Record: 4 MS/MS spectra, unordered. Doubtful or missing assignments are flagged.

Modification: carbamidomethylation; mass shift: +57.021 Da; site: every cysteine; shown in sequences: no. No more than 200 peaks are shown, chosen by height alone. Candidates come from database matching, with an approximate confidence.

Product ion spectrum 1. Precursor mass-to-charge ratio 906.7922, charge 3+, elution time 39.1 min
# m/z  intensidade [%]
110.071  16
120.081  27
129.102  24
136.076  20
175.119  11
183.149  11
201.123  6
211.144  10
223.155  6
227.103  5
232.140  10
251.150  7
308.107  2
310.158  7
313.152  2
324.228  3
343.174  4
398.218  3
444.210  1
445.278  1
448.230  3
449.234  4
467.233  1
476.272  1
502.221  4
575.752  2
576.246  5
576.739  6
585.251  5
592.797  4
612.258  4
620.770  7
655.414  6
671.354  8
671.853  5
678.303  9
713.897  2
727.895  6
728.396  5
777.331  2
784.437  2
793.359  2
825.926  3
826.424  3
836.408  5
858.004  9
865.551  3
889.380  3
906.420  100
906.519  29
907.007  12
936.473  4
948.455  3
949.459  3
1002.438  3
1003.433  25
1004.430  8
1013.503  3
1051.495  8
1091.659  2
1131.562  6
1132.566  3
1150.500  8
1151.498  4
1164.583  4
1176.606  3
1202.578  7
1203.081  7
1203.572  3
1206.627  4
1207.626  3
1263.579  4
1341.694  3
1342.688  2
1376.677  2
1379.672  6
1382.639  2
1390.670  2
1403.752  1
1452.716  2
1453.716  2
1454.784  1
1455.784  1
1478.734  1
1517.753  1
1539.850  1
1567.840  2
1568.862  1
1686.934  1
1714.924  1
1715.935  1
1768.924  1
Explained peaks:
| m/z | ion |
|---|---|
| 175.119 | y1 |
| 232.140 | y2 |
| 777.331 | y7 |
| 1003.433 | y9 |
| 502.221 | y9^2 |
| 1150.500 | y10 |
| 575.752 | y10^2 |
| 1263.579 | y11 |
| 1376.677 | y12 |
| 308.107 | b2 |
| 836.408 | b7 |
| 467.233 | b8^2 |
| 1131.562 | b10 |
| 1341.694 | b12 |
| 671.354 | b12^2 |
| 1454.784 | b13 |
| 727.895 | b13^2 |
| 784.437 | b14^2 |
| 1714.924 | b15 |
| 1686.934 | a15 |
| 324.228 | internal PLL |
| 120.081 | imm F |
| 671.853 | b12^2 iso1 |
| 728.396 | b13^2 iso1 |
| 1004.430 | y9 iso1 |
| 1132.566 | b10 iso1 |
| 1151.498 | y10 iso1 |
| 1342.688 | b12 iso1 |
| 1455.784 | b13 iso1 |
| 1715.935 | b15 iso1 |
Hits:
- FCASTRLPPTPLLLFPEEEATN(deam)GR picked at isotope +1, strong
Chemical formula: C121H189N31O38S
Backbone bonds with an ion: 11 of 23
Organism: Homo sapiens
Residues whose order the peaks leave open: F1-C2, A3-L7, P9-T10, P11-L12, P16-E17, E18-N22

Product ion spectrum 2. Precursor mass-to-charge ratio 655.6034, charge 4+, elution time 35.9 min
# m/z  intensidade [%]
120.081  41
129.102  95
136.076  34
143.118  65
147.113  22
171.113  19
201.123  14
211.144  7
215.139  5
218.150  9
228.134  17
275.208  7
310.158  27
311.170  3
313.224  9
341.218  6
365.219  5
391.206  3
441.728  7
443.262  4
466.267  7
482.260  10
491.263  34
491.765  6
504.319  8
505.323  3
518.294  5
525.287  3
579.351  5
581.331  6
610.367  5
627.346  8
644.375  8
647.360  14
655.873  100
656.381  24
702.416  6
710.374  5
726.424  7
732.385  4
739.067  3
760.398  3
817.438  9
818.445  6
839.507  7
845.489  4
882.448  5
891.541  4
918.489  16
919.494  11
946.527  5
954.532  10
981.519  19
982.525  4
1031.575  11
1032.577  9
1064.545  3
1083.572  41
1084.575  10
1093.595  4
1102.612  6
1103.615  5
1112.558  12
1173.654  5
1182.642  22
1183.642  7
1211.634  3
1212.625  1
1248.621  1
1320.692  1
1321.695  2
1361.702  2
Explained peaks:
| m/z | ion |
|---|---|
| 147.113 | y1 |
| 275.208 | y2 |
| 518.294 | y4 |
| 702.416 | y6 |
| 817.438 | y7 |
| 918.489 | y8 |
| 1031.575 | y9 |
| 1102.612 | y10 |
| 1173.654 | y11 |
| 1320.692 | y12 |
| 171.113 | b2 |
| 228.134 | b3 |
| 341.218 | b4 |
| 129.102 | y1-H2O |
| 143.118 | a2 |
| 313.224 | a4 |
| 818.445 | y7 iso1 |
| 919.494 | y8 iso1 |
| 1032.577 | y9 iso1 |
| 1103.615 | y10 iso1 |
| 1321.695 | y12 iso1 |
Hits:
- GLGILSLKQQEMM(ox)AALTDAIQDKK picked at isotope +1, moderate
- GLGILSLKQQEM(ox)MAALTDAIQDKK picked at isotope +1, very weak
Positional isomers that this scan does not fully resolve.
Organism: Homo sapiens

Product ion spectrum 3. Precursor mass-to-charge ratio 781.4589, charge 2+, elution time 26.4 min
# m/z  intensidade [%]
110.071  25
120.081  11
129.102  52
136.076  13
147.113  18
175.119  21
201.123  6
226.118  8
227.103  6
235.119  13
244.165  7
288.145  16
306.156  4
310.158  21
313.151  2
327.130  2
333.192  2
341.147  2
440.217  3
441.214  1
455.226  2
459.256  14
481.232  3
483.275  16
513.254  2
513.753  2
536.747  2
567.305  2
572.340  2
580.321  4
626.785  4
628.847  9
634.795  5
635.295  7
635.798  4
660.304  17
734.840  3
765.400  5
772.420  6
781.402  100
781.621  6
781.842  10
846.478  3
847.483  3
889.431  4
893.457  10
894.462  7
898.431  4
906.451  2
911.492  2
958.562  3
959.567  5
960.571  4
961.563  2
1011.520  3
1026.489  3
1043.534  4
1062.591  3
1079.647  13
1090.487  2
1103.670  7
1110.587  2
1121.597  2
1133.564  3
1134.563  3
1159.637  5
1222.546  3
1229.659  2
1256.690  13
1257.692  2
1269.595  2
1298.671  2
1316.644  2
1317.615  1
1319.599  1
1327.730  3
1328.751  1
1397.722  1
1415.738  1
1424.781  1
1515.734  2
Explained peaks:
| m/z | ion |
|---|---|
| 147.113 | y1 |
| 459.256 | y4 |
| 572.340 | y5 |
| 1079.647 | y10 |
| 483.275 | b2 |
| 1103.670 | b8 |
| 129.102 | y1-H2O |
Hits:
- K(bio)KPTPVLLPQSK, moderate
- KK(bio)PTPVLLPQSK, very weak
Positional isomers that this scan does not fully resolve.
Organism: Homo sapiens

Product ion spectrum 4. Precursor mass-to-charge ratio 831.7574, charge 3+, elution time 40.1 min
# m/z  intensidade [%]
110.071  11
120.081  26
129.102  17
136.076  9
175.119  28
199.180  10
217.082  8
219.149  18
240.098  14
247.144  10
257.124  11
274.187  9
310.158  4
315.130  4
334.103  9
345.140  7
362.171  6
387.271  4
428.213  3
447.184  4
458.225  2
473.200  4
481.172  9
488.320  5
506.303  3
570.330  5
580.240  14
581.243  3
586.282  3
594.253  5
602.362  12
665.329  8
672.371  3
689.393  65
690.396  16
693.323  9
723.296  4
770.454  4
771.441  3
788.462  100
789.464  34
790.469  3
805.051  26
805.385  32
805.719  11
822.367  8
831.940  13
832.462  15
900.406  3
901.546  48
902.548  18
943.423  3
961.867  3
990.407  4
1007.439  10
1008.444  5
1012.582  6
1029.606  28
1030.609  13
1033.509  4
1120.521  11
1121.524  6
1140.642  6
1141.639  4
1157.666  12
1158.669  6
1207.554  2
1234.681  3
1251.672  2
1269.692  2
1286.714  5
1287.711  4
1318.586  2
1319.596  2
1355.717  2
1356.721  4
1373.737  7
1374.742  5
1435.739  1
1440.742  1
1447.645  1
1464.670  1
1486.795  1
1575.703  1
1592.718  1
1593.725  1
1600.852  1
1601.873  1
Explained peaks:
| m/z | ion |
|---|---|
| 175.119 | y1 |
| 274.187 | y2 |
| 387.271 | y3 |
| 488.320 | y4 |
| 602.362 | y5 |
| 689.393 | y6 |
| 788.462 | y7 |
| 901.546 | y8 |
| 1029.606 | y9 |
| 1157.666 | y10 |
| 1286.714 | y11 |
| 1373.737 | y12 |
| 1600.852 | y14 |
| 247.144 | b2 |
| 362.171 | b3 |
| 580.240 | b4 |
| 693.323 | b5 |
| 822.367 | b6 |
| 1007.439 | b8 |
| 1120.521 | b9 |
| 1207.554 | b10 |
| 1464.670 | b12 |
| 1592.718 | b13 |
| 672.371 | y6-NH3 |
| 770.454 | y7-H2O |
| 771.441 | y7-NH3 |
| 1012.582 | y9-NH3 |
| 506.303 | y9-H2O^2 |
| 1140.642 | y10-NH3 |
| 570.330 | y10-H2O^2 |
| 1355.717 | y12-H2O |
| 1356.721 | y12-NH3 |
| 1318.586 | b11-H2O |
| 1447.645 | b12-NH3 |
| 1575.703 | b13-NH3 |
| 219.149 | a2 |
| 665.329 | a5 |
| 217.082 | internal SE |
| 257.124 | internal QQ |
| 315.130 | internal EAN |
| 334.103 | internal DW(diox) |
| 345.140 | internal SEQ |
| 428.213 | internal IEAN |
| 447.184 | internal DW(diox)I |
| 458.225 | internal LSEQ |
| 473.200 | internal SEQQ |
| 481.172 | internal FDW(diox) |
| 594.253 | internal FDW(diox)I |
| 120.081 | imm F |
| 581.243 | b4 iso1 |
| 690.396 | y6 iso1 |
| 789.464 | y7 iso1 |
| 790.469 | y7 iso2 |
| 902.548 | y8 iso1 |
| 1008.444 | b8 iso1 |
| 1030.609 | y9 iso1 |
| 1121.524 | b9 iso1 |
| 1141.639 | y10-NH3 iso1 |
| 1158.669 | y10 iso1 |
| 1287.711 | y11 iso1 |
| 1319.596 | b11-H2O iso1 |
| 1374.742 | y12 iso1 |
| 1593.725 | b13 iso1 |
Hits:
- VFDW(diox)IEANLSEQQIVSNTLVR, strong
Chemical formula: C110H173N29O37
Backbone bonds with an ion: 19 of 20
Organism: Homo sapiens
Residues whose order the peaks leave open: V1-F2

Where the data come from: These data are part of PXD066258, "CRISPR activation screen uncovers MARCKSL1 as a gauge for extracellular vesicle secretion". This one is from Homo sapiens. Protein cleavage by trypsin. Dissociation method: HCD.